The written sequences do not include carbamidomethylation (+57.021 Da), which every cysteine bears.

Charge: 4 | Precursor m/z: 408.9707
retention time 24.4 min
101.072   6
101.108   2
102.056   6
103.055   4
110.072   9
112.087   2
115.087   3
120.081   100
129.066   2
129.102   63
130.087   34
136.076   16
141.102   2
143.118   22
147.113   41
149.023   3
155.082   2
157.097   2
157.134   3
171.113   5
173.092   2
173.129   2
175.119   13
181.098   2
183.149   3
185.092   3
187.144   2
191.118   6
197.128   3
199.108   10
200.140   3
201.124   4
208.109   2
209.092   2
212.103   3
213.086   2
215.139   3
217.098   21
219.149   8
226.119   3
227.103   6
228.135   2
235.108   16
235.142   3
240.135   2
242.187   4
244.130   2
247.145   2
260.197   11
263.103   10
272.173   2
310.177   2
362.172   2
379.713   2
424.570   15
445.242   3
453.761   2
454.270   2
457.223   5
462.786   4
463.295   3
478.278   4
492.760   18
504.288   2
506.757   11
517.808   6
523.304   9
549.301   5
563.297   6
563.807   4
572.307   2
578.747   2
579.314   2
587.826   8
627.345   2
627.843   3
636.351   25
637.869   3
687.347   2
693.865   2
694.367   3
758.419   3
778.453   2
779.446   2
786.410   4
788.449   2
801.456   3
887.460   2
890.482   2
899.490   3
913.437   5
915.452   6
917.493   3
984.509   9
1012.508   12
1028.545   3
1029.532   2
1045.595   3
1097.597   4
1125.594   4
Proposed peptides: {"VFDPEKERESGVLK": 0.99}
Modifications: none | Matched intensity: 49% | Observed mass: 1631.854 Da | Residues whose order the peaks leave open: V1-F2, K6-V12
Peak assignments:
* 120.081 = imm. F
* 129.102 = y1-H2O
* 147.113 = y1
* 130.087 = y1-NH3
* 636.351 = y11 2+
* 424.570 = y11 3+
* 260.197 = y2
* 523.304 = y9 2+
* 219.149 = a2
* 587.826 = y10 2+
* 102.056 = imm. E
* 242.187 = y2-H2O
* 226.119 = int(SGV-H2O)
* 627.843 = y11-NH3 2+
* 899.490 = y8-H2O
* 1045.595 = y9
* 694.367 = y12 2+ isotope
* 112.087 = imm. R-NH3
* 247.145 = b2
* 362.172 = b3
* 693.865 = y12 2+
* 244.130 = int(SGV)
* 101.108 = imm. K
* 579.314 = y10-NH3 2+
* 627.345 = y11-H2O 2+

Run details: The sample originates from Homo sapiens. Experimental condition: material: peripheral blood mononuclear cells; treatment: inflammatory stimulation; extract: nuclear proteins; method: Q Exactive LC-MS/MS. Enzymatic digestion was performed using trypsin. The fragments were produced by HCD.